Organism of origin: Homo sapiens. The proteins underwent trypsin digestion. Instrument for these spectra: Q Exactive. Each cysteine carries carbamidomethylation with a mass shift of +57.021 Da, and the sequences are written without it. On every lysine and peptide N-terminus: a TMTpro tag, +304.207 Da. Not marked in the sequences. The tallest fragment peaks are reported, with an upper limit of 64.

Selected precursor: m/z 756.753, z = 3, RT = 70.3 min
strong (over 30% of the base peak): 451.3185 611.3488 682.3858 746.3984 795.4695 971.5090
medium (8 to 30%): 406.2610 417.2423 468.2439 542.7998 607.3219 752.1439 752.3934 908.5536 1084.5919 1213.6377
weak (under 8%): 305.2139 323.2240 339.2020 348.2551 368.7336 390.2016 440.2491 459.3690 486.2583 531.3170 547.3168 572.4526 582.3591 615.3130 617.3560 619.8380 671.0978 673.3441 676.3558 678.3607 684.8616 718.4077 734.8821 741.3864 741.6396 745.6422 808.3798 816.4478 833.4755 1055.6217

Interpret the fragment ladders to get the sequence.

A neutral mass of 2267.237 Da follows from the precursor at m/z 756.753 with charge 3+.

From the C-terminus, the y series, with water plus one proton (19.018) as its origin:
y1 451.3185: +432.3007 = K(+304.21)
y2 611.3488: +160.0303 = C(+57.02)
y3 682.3858: +71.0370 = A
y4 795.4695: +113.0837 = L/I
y5 908.5536: +113.0841 = L/I
y6 1055.6217: +147.0681 = F
End of the y ladder to MH+: 1212.62 = unidentified residues

From a start of one proton (1.007), the b ions read from the N-terminal end:
b1 406.2610: +405.2537 = T with the terminal +304.21
b3 617.3560: +211.0950 = a gap, perhaps N + P
b4 746.3984: +129.0424 = E
b6 971.5090: +225.1106 = a gap, perhaps P + Q
b7 1084.5919: +113.0829 = L/I
b8 1213.6377: +129.0458 = E

Putting the steps together: T[gap 211.0950]E[gap 225.1106]LEFLLACK. This is not a full sequence. Any L could be I.

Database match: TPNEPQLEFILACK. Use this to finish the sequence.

PN accounts for the 211.0950 gap (calc. 211.096).
PQ accounts for the 225.1106 gap (calc. 225.111).
The peptide's calculated mass is 2267.248 Da.

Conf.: very high, 99%
Labelled peaks:
b4: 746.3984
y2: 611.3488
y3: 682.3858
y4: 795.4695
y1: 451.3185
b6: 971.5090
internal-EPQL: 468.2439
b1: 406.2610
b8: 1213.6377
b7: 1084.5919
y5: 908.5536
internal-PQL: 339.2020
b3: 617.3560
y6: 1055.6217
cleaved tag: 305.2139
internal-PQLEF: 615.3130
internal-LEF: 390.2016
a4: 718.4077